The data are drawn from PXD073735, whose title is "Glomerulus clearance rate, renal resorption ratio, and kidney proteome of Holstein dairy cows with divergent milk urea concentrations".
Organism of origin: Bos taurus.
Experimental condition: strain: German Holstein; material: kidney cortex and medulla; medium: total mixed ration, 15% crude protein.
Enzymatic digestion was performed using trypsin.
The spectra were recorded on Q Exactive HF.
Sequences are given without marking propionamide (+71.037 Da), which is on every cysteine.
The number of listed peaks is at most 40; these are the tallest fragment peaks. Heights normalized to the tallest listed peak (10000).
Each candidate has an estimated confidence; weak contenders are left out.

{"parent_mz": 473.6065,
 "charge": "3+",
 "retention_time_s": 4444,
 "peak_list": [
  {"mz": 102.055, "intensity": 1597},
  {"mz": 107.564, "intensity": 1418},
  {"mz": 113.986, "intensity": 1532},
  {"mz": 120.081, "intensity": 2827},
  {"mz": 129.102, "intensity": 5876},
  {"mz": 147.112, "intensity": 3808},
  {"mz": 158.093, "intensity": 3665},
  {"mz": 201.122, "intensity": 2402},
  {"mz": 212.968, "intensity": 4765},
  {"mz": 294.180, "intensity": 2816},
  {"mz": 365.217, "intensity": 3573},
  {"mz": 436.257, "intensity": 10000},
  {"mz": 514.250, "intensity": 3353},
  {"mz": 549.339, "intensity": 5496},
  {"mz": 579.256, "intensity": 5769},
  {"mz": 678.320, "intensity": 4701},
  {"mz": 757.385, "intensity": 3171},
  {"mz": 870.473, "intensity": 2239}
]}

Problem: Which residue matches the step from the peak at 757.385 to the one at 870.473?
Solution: They sit 113.088 apart, and that matches leucine or isoleucine (L/I) (residue mass 113.084).

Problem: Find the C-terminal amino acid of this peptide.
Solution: K (lysine).

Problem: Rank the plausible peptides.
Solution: IKWAEELIAAFK
Estimated confidence: very high, 99%
Also possible: none

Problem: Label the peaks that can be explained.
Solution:
y4	436.26
y1-H2O	129.10
y5	549.34
y1	147.11
y3	365.22
b6	757.39
imm F	120.08
y2	294.18
b7	870.47
imm E	102.06

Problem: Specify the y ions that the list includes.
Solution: y1, y2, y3, y4 and y5.